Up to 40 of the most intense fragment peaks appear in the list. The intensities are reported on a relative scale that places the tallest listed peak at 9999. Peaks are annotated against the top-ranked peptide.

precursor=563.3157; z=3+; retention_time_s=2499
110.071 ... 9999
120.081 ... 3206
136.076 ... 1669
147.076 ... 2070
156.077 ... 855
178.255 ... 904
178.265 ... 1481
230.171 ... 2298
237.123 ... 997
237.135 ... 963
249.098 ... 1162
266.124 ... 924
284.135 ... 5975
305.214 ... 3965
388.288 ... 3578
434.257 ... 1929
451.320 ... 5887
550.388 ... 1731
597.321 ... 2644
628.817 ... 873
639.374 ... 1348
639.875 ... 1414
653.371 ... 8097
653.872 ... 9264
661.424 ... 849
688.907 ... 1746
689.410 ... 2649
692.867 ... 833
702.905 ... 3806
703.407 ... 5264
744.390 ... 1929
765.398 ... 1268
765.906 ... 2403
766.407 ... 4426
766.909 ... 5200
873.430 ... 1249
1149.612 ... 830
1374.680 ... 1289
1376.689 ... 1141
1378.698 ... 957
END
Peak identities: imm. H at 110.071; imm. F at 120.081; imm. Y at 136.076; y1 at 147.076; y2-H2O at 266.124; y2 at 284.135; intact tag at 305.214; b1 at 434.257; b2 at 597.321; b5++ at 653.371; b5++ isotope at 653.872; EK(tmtpro)V internal at 661.424; b6++ at 702.905; b6++ isotope at 703.407; b3 at 744.390; b4 at 873.430
ID: (tmtpro)-EYFEK(tmtpro)VHQ
Match confidence: 0.99
Modifications: a TMTpro tag on the N-terminus and a TMTpro tag on K5 | Precursor mass error: +1.5 ppm | Matched intensity: 58% | Bonds covered: 7 of 7

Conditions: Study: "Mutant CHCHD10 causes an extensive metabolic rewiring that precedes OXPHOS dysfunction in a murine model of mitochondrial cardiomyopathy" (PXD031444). Material from Mus musculus was analysed. The sample: material: heart. The digest was prepared with trypsin. Fragment spectra were generated by HCD and measured on Orbitrap Fusion Lumos.